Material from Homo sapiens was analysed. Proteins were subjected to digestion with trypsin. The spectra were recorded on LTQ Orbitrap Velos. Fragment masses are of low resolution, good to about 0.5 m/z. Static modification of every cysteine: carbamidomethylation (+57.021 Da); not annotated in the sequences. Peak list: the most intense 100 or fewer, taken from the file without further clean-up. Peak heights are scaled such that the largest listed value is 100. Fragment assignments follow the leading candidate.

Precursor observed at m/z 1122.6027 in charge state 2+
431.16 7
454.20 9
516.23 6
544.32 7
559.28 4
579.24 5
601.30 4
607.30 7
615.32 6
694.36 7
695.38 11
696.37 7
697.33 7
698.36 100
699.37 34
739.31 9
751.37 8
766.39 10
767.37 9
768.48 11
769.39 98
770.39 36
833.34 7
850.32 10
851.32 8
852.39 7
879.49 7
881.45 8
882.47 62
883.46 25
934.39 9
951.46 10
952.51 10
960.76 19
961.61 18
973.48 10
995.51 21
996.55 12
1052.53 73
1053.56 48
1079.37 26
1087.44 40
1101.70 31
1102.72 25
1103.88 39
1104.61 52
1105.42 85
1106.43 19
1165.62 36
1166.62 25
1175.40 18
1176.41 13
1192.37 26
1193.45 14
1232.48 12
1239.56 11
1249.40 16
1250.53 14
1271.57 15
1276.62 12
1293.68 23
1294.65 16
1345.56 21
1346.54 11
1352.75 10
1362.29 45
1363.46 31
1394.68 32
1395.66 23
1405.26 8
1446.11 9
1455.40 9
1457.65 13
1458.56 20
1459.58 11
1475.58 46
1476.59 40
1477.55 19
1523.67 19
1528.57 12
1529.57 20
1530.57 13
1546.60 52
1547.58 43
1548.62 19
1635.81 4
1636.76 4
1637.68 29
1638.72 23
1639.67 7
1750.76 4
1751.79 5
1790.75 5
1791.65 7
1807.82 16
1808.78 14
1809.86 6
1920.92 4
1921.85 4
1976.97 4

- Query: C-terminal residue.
  K, that is, lysine.

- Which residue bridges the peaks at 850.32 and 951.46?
  The spacing comes out at 101.14. That corresponds to threonine (T), residue mass 101.05.

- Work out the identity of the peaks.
  y(3) = 454.20, a(5) = 579.24, y(4) = 601.30, b(5) = 607.30, y(5) = 698.36, y(5) M+1 = 699.37, y(6)-H2O = 751.37, y(6) = 769.39, y(6) M+1 = 770.39, b(7)-NH3 = 833.34, b(7) = 850.32, y(7) = 882.47, y(7) M+1 = 883.46, b(8)-NH3 = 934.39, b(8) = 951.46, y(8) = 995.51, y(8) M+1 = 996.55, y(9) = 1052.53, y(9) M+1 = 1053.56, b(9) = 1079.37, y(10) = 1165.62, y(10) M+1 = 1166.62, b(10)-NH3 = 1175.40, b(10)-NH3 M+1 = 1176.41, b(10) = 1192.37, b(10) M+1 = 1193.45, b(11)-NH3 = 1232.48, b(11) = 1249.40, b(11) M+1 = 1250.53, y(11)-NH3 = 1276.62, y(11) = 1293.68, y(11) M+1 = 1294.65, b(12)-NH3 = 1345.56, b(12)-NH3 M+1 = 1346.54, y(12) = 1394.68, y(12) M+1 = 1395.66, b(13)-H2O = 1457.65, b(13)-NH3 = 1458.56, b(13)-NH3 M+1 = 1459.58, b(13) = 1475.58, b(13) M+1 = 1476.59, y(13) = 1523.67, b(14)-H2O = 1528.57, b(14)-NH3 = 1529.57, b(14)-NH3 M+1 = 1530.57, b(14) = 1546.60, b(14) M+1 = 1547.58, y(14) = 1637.68, y(14) M+1 = 1638.72, y(15) = 1750.76, y(15) M+1 = 1751.79, b(16) = 1790.75, b(16) M+1 = 1791.65, y(16) = 1807.82, y(16) M+1 = 1808.78, y(17) = 1920.92, y(17) M+1 = 1921.85, b(17) = 1976.97

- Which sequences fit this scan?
  YCIGLNETQLGIIAPFWLK[Label:13C(6)15N(2)]
Estimated probability: 0.99